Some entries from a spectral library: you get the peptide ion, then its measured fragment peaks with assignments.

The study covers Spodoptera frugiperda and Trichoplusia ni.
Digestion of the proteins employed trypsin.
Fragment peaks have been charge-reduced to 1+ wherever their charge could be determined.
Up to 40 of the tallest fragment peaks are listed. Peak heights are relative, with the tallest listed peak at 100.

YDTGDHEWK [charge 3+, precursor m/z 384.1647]
136.0757   100 imm(Y) / 110.0715   24 imm(H) / 129.1024   17 y1-18 / 119.0493   15 / 771.3416   13 y6
147.1127   13 y1 / 130.0863   13 y1-17 / 144.0655   12 / 189.0869   11 int(DT-28) / 472.2144   10
333.1917   9 y2 / 599.2949   9 y4 / 439.1569   9 int(GDHE) / 147.0440   8 / 267.1095   6 int(HE)
207.1125   5 / 872.3893   5 y7 / 159.0917   5 imm(W) / 233.0918   5 / 175.1190   5
141.0657   5 / 310.1144   4 int(GDH) / 251.1004   4 a2 / 183.0551   4 / 625.2336   4
653.4154   4 / 714.3193   4 y5 / 322.1870   4 / 411.1620   4 int(TGDH) / 444.2250   4 y3-18
540.2023   3 / 466.2412   3 / 130.0654   3 / 199.0713   3 int(DT-18) / 156.0766   3
345.2236   3 / 217.0818   3 int(DT) / 171.0763   3 / 120.0810   3 / 582.3786   3
Certainty: 99%